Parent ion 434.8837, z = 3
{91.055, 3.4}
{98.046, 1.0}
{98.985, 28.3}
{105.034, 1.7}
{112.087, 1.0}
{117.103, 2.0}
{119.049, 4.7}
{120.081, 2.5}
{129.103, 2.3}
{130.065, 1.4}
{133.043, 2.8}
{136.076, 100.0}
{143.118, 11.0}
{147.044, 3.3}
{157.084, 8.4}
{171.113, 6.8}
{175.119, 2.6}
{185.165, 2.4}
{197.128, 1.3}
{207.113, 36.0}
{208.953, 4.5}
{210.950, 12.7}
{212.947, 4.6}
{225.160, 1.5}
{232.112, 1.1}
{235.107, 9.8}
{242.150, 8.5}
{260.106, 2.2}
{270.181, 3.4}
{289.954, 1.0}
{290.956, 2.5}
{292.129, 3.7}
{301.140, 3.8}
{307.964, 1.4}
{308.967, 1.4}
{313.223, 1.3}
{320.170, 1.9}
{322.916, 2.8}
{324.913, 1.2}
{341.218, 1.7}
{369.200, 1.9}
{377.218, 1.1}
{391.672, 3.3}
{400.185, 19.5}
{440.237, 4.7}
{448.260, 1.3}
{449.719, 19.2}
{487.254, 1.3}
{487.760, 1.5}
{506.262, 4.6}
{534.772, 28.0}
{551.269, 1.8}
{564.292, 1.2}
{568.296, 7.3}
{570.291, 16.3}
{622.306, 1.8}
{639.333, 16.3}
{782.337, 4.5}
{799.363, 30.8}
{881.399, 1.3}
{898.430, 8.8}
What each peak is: 112.087 is immonium R-NH3 | 133.043 is immonium C(cam) | 136.076 is immonium Y | 143.118 is int(GL-CO) | 171.113 is int(GL) | 175.119 is y1 | 207.113 is a2 | 232.112 is int(VC[+57.0215]-CO) | 235.107 is b2 | 242.150 is int(AGL) | 260.106 is int(VC[+57.0215]) | 270.181 is int(GLV) | 292.129 is b3 | 320.170 is y5 2+ | 341.218 is int(AGLV) | 369.200 is y2 | 391.672 is y6-NH3 2+ | 400.185 is y6 2+ | 440.237 is y3 | 449.719 is y7 2+ | 506.262 is y8 2+ | 534.772 is y9 2+ | 551.269 is y4-NH3 | 568.296 is y4 | 570.291 is y10 2+ | 622.306 is y5-NH3 | 639.333 is y5 | 782.337 is y6-NH3 | 799.363 is y6 | 881.399 is y7-NH3 | 898.430 is y7
Best hit: YAGLVC[+57.0215]AQAH[+57.0215]R (fairly confident)
Modified residues: carbamidomethylation on C6 and carbamidomethylation on H10; Molecular formula: C55H87N19O16S; Calculated monoisotopic mass: 1301.6299 Da; Matched intensity: 77%; Bonds covered: 10 of 10; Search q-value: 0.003; Order taken from the database: none

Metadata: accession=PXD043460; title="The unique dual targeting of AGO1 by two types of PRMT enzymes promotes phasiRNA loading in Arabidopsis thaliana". The sample under study is from Arabidopsis thaliana. Experimental condition: extract: in-gel trypsin digest. The digest was prepared with trypsin. Data were collected on Q Exactive.